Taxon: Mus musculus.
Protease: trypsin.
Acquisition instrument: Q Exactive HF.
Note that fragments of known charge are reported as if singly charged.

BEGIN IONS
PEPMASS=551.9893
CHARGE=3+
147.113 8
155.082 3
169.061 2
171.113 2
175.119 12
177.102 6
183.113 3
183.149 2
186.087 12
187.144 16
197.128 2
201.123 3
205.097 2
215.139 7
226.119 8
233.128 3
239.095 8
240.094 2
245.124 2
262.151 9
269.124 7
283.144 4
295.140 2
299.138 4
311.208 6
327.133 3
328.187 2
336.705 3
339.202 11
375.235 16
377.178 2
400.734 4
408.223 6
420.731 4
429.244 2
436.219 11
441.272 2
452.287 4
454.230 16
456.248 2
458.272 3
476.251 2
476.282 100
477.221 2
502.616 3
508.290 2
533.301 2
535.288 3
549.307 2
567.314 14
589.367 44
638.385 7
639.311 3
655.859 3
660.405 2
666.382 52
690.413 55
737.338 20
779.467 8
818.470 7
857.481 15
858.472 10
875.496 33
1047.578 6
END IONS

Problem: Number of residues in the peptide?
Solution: 16 residues in total.

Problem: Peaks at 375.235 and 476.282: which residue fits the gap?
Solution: The match is threonine (T): gap 101.047, residue mass 101.048.

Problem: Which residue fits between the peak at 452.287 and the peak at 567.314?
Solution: The two peaks differ by 115.027; this matches aspartate (D), residue mass 115.027.

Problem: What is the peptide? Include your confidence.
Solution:
  LPGAIDVIGQTITISR [0.99]

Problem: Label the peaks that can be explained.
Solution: y1 at 175.119, y2 at 262.151, y3 at 375.235, y4 at 476.282, y5 at 589.367, y6 at 690.413, y7 at 818.470, y8 at 875.496, b4 at 339.202, b5 at 452.287, b6 at 567.314, b7 at 666.382, b8 at 779.467, y2-NH3 at 245.124, y4-H2O at 458.272, y6-H2O++ at 336.705, y7-H2O++ at 400.734, y8-H2O at 857.481, y8-NH3 at 858.472, y8-H2O++ at 429.244, b6-H2O at 549.307, b11-H2O at 1047.578, a2 at 183.149, a4 at 311.208, a7 at 638.385, internal PG at 155.082, internal IG at 171.113, internal IS-H2O at 183.113, internal GQ at 186.087, internal TI-CO at 187.144, internal TI-H2O at 197.128, internal IS at 201.123, internal TI at 215.139, internal PGA at 226.119, internal IDV at 328.187, internal IDVI at 441.272, internal PGAID at 454.230

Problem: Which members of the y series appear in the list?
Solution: y1, y2, y3, y4, y5, y6, y7 and y8.